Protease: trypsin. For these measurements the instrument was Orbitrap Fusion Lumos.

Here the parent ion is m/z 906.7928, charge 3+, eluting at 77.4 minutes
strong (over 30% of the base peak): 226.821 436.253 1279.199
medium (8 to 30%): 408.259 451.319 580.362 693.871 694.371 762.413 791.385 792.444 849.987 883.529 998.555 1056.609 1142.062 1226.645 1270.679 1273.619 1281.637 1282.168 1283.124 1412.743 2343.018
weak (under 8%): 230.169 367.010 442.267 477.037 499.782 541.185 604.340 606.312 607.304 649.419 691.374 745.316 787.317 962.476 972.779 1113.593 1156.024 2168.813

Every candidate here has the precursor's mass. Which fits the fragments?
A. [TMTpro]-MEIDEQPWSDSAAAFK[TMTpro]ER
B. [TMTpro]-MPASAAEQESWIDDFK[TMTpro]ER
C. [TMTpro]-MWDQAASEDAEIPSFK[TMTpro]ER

Choice B ([TMTpro]-MPASAAEQESWIDDFK[TMTpro]ER).

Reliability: 99%
Peak assignments:
883.529  y4
442.267  y4++
998.555  y5
499.782  y5++
1412.743  y8
1142.062  y17++
436.253  b1
604.340  b3
691.374  b4
762.413  b5
408.259  a1